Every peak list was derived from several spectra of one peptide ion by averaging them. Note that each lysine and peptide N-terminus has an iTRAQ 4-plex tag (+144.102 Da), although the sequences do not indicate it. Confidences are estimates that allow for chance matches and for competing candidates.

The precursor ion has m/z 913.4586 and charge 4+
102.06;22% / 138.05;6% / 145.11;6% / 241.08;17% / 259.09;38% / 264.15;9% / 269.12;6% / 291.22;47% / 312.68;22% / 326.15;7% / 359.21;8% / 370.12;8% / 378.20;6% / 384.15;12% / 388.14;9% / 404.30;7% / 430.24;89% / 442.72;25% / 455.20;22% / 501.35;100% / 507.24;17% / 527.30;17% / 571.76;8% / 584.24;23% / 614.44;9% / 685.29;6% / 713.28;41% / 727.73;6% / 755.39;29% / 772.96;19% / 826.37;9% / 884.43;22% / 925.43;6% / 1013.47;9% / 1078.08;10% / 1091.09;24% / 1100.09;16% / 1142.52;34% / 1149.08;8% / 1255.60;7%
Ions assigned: 501.35 y3, 430.24 b3, 291.22 y1, 713.28 int. PPMEEE, 259.09 int. EE, 1142.52 b9, 755.39 b6, 584.24 int. PPMEE, 102.06 immonium E, 455.20 int. PPME, 884.43 b7, 772.96 y11++, 527.30 b4, 241.08 int. EE-H2O, 1100.09 y18-H3PO4++, 384.15 int. PGND, 614.44 y4, 388.14 int. EEE, 1013.47 b8, 359.21 b2, 370.12 int. EEE-H2O, 1149.08 y18++, 404.30 y2, 1255.60 b10, 326.15 int. PPM, 145.11 intact tag, 269.12 int. PGN
Proposed peptide: DVAPPMEEEIVPGNDTTS[Phospho]PKETETTLPIK 0.80; or DVAPPMEEEIVPGNDT[Phospho]TSPKETETTLPIK 0.10; or DVAPPMEEEIVPGNDTT[Phospho]SPKETETTLPIK 0.10
Localization is not certain.
Protein: Microtubule-associated protein 4 (Map4, P27546) | Species: Mus musculus

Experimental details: Sample species: Mus musculus. For these spectra the fragmentation method was HCD.